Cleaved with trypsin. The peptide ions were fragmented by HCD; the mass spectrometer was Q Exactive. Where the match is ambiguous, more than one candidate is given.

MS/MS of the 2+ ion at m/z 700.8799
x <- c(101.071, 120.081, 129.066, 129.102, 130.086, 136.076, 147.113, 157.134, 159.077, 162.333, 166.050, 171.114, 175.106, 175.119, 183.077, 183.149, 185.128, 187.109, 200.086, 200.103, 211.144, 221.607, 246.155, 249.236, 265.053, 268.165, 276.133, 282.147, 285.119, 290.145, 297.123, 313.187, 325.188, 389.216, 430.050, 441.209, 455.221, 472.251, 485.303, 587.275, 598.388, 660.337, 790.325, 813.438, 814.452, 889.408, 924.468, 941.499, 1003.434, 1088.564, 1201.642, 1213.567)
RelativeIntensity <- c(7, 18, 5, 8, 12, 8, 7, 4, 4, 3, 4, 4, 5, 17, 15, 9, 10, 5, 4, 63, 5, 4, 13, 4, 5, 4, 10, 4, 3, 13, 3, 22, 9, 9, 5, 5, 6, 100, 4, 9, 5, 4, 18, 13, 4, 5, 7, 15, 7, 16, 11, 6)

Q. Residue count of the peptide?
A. Residue count: 12.

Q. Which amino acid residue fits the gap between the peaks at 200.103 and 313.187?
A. The gap is 113.084, which matches leucine or isoleucine (L/I), residue mass 113.084.

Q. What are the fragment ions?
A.
175.119 y1
246.155 y2
472.251 y4
587.275 y5
813.438 y7
941.499 y8
1088.564 y9
1201.642 y10
200.103 b2
313.187 b3
455.221 y4-NH3
924.468 y8-NH3
183.077 b2-NH3
276.133 int. FQ
389.216 int. QLF
101.071 imm Q
120.081 imm F

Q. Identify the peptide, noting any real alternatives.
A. AQLFQLLDPEAR - high, 99%

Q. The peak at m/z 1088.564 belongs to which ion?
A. The m/z 1088.564 peak is y9, meaning the last 9 residues (FQLLDPEAR), charge 1+.

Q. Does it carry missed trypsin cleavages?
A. None.

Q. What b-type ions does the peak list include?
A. b2 and b3.

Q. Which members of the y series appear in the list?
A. y1, y2, y4, y5, y7, y8, y9 and y10.